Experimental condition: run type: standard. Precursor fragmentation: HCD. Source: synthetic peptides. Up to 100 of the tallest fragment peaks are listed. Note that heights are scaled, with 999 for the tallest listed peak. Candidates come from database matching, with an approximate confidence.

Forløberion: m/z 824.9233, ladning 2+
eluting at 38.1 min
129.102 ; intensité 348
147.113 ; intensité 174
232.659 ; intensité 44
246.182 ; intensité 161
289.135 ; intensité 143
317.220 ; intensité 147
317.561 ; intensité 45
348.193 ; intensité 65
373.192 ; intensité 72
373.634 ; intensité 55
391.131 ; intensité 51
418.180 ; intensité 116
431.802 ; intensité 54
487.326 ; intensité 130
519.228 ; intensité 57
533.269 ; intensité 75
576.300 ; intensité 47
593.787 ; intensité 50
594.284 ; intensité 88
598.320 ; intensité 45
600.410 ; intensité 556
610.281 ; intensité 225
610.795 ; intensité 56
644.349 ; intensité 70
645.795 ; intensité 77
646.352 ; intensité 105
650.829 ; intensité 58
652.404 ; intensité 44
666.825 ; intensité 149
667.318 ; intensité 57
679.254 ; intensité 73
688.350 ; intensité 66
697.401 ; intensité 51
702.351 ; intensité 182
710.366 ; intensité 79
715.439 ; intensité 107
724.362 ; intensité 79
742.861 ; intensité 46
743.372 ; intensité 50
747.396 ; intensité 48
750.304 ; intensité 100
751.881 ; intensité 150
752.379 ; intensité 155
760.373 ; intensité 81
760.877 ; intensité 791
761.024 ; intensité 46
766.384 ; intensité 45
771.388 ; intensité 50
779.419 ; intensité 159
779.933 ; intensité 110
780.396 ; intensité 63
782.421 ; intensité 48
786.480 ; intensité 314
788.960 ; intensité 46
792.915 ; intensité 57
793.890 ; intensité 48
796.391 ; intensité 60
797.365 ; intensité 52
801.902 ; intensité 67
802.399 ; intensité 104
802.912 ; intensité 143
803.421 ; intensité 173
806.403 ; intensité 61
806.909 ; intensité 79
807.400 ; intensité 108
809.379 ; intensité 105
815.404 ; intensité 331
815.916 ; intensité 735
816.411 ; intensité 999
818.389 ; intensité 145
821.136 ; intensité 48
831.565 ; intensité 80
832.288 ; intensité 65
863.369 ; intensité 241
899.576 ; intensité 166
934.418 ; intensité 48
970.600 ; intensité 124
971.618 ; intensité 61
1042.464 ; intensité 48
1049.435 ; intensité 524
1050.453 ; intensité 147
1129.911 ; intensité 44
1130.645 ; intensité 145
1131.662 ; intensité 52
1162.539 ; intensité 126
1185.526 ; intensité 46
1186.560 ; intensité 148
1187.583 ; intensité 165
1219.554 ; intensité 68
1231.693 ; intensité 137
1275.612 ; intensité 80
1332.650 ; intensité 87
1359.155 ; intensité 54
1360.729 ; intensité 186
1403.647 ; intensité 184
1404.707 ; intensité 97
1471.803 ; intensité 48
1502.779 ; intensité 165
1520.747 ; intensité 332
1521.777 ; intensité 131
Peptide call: KC[Carbamidomethyl]ETC[Carbamidomethyl]AIADLGLAVK, 0.99
PTMs: carbamidomethylation on C2 and carbamidomethylation on C5 | Chemical formula: C69H121N19O23S2 | Calculated mass: 1647.8324 Da | Error: -0.2 ppm | Intensity explained: 62% | Bond coverage: 14 of 14 | Residues the ladder does not order: none
Peaks accounted for:
129.102: y1-H2O
147.113: y1
246.182: y2
289.135: b2
317.220: y3
391.131: C[Carbamidomethyl]ET internal
418.180: b3
487.326: y5
519.228: b4
600.410: y6
610.281: b11 2+
666.825: b12 2+
679.254: b5
702.351: b13 2+
715.439: y7
742.861: b14-H2O 2+
743.372: b14-NH3 2+
750.304: b6
751.881: b14 2+
752.379: y14-NH3 2+
760.877: y14 2+
786.480: y8
815.916: p-H2O 2+
816.411: p-NH3 2+
863.369: b7
899.576: y9
934.418: b8
970.600: y10
1049.435: b9
1130.645: y11
1162.539: b10
1219.554: b11
1231.693: y12
1332.650: b12
1360.729: y13
1403.647: b13
1520.747: y14